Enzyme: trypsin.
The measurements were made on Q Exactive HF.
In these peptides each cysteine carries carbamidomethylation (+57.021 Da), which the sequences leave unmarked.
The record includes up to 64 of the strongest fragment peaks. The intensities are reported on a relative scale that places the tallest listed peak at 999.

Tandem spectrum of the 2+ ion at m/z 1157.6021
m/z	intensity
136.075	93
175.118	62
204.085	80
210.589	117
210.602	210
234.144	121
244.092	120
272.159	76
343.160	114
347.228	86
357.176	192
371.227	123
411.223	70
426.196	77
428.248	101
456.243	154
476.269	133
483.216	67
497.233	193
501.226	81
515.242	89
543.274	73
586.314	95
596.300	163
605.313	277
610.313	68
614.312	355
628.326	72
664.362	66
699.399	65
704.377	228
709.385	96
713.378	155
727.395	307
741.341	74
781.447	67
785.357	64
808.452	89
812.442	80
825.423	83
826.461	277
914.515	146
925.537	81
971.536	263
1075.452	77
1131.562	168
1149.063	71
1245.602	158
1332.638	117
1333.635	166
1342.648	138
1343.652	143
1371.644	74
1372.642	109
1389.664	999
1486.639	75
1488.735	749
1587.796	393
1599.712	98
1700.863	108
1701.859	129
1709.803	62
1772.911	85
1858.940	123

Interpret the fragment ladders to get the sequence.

For the precursor at m/z 1157.6021 in charge state 2+, the neutral mass is 2313.190 Da.

y series, read from the C-terminus, beginning at water plus a proton (19.018):
y2 234.144: +215.126 = a mass that would fit K + S
y3 347.228: +113.084 = L/I
y4 476.269: +129.041 = E
y5 605.313: +129.044 = E
y6 704.377: +99.064 = V
y8 914.515: +210.138 = a mass that would fit L/I + P
y9 971.536: +57.021 = G
y10 1131.562: +160.026 = C(+57.02)
y11 1245.602: +114.040 = N
y12 1332.638: +87.036 = S
y13 1389.664: +57.026 = G
y14 1488.735: +99.071 = V
y15 1587.796: +99.061 = V
y16 1700.863: +113.067 = L/I
y18 1858.940: +158.077 = a mass that would fit A + S, or G + T
From the end of the y ladder to the whole peptide (MH+): 455.26 = a gap (residues unknown)

For the b series, read from the N-terminus and start from a proton (1.007):
b(n) 357.176: +356.169 = a gap (residues unknown)
b(n) 456.243: +99.067 = V
b(n) 543.274: +87.031 = S
b(n) 614.312: +71.038 = A
b(n) 727.395: +113.083 = L/I
b(n) 826.461: +99.066 = V
b(n) 925.537: +99.076 = V
b(n) 1343.652: +418.115 = a gap (residues unknown)

So far the sequence reads [356.169 Da]VSALVVGSNCG[210.138 Da]VEEL[215.126 Da], with masses in place of the unread parts. L stands for leucine or isoleucine, which have the same mass.

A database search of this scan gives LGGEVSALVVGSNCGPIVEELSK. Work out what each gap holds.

Gap 356.169 -> LGGE (356.170)
Gap 210.138 -> PI (210.137)
Gap 215.126 -> SK (215.127)
The peptide's calculated mass is 2313.189 Da.

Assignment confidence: 99%
Peak labels: y2+ (234.144); int GGE (244.092); int SAL (272.159); int GGEV (343.160); y3+ (347.228); b4+ (357.176); int VSAL (371.227); a5+ (428.248); b5+ (456.243); y4+ (476.269); b6+ (543.274); a7+ (586.314); b7-H2O+ (596.300); y5+ (605.313); b7+ (614.312); a8+ (699.399); y6+ (704.377); b8-H2O+ (709.385); b8+ (727.395); b9-H2O+ (808.452); b9+ (826.461); y8+ (914.515); b10+ (925.537); y9+ (971.536); y10+ (1131.562); precursor-NH3++ (1149.063); y11+ (1245.602); y12+ (1332.638); y12+ isotope (1333.635); b14+ (1343.652); y13-H2O+ (1371.644); y13-NH3+ (1372.642); y13+ (1389.664); y14+ (1488.735); y15+ (1587.796); y16+ (1700.863); y16+ isotope (1701.859); y18+ (1858.940)